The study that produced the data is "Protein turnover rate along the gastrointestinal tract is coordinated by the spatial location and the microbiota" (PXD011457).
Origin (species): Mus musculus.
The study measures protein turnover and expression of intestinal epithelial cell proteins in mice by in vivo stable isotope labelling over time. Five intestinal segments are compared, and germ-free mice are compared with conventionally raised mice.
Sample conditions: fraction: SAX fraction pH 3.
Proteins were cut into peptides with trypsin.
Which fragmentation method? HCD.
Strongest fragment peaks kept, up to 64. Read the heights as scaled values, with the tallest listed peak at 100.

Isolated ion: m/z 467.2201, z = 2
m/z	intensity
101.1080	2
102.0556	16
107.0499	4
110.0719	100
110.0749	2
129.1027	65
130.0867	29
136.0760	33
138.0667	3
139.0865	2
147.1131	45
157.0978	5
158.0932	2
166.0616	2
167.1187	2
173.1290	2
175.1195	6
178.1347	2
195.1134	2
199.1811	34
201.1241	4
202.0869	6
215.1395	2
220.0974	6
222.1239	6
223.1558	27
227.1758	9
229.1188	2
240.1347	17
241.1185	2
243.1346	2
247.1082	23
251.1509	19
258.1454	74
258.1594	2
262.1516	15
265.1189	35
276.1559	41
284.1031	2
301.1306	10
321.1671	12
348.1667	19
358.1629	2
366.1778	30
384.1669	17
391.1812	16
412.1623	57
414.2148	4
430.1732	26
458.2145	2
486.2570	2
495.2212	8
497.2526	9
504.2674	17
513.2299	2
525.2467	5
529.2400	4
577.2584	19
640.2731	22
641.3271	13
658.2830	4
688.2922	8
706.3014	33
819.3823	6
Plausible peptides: {"EYHIDEK": "99%"}
PTMs: none
Formula: C41H60N10O15
Calculated monoisotopic mass: 932.4240 Da
Error: +1.8 ppm
Bond coverage: 5 of 6
Organism: Mus musculus
Neutral mass: 932.426 Da
Residues whose order the peaks leave open: E1-Y2
Fragment matches:
* 101.1080 = immonium K
* 102.0556 = a_1+
* 110.0719 = immonium H
* 129.1027 = y_1-H2O+
* 130.0867 = y_1-NH3+
* 136.0760 = immonium Y
* 147.1131 = y_1+
* 201.1241 = int. ID-CO
* 223.1558 = int. HI-CO
* 229.1188 = int. ID
* 251.1509 = int. HI
* 258.1454 = y_2-H2O+
* 265.1189 = a_2+
* 276.1559 = y_2+
* 301.1306 = int. YH
* 321.1671 = y_5++
* 358.1629 = int. IDE
* 366.1778 = int. HID
* 391.1812 = y_3+
* 412.1623 = b_3-H2O+
* 414.2148 = int. YHI
* 430.1732 = b_3+
* 458.2145 = p-H2O++
* 486.2570 = y_4-H2O+
* 495.2212 = int. HIDE
* 504.2674 = y_4+
* 525.2467 = b_4-H2O+
* 529.2400 = int. YHID
* 640.2731 = b_5-H2O+
* 641.3271 = y_5+
* 658.2830 = b_5+